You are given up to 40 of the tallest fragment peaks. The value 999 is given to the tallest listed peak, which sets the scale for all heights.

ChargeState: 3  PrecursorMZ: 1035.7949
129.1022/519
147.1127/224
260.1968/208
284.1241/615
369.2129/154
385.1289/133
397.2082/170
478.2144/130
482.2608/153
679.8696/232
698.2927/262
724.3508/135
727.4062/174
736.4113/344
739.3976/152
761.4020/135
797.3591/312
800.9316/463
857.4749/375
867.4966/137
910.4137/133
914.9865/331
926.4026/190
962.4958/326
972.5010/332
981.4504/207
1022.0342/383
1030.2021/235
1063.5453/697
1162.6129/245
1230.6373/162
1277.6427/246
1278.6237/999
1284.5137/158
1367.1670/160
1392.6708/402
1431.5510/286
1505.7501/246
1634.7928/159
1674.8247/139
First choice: SHC[+57.0215]IAEVENDEM[+15.9949]PADLPSLAADFVESKD (prob. 90%)
PTMs: carbamidomethylation on C3 and oxidation on M12 | Calculated monoisotopic mass: 3104.3591 Da | Mass error: +1.2 ppm | Bond coverage: 11 of 27 | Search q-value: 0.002 | Protein's organism: Homo sapiens | Order not shown by the fragments: S1-C3, I4-E6, N9-E11, P13-L16, P17-L19, A21-D22, F23-V24, E25-D28
Fragment ions:
284.1241,internal PAD
369.2129,internal PSLA
385.1289,b3
397.2082,internal PADL
478.2144,y4
698.2927,b6
724.3508,y6
797.3591,b7
910.4137,y8
926.4026,b8
981.4504,y9
1278.6237,y12
1284.5137,b11
1431.5510,b12
1674.8247,y16

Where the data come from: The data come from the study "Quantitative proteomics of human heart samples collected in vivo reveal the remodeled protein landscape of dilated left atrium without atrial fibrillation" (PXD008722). This sample is of Homo sapiens origin. The sample: material: right atrium biopsy; clinical group: mitral valve regurgitation; fraction: 10. Digestion of the proteins employed trypsin. MS2 spectra: HCD, acquired on Q Exactive.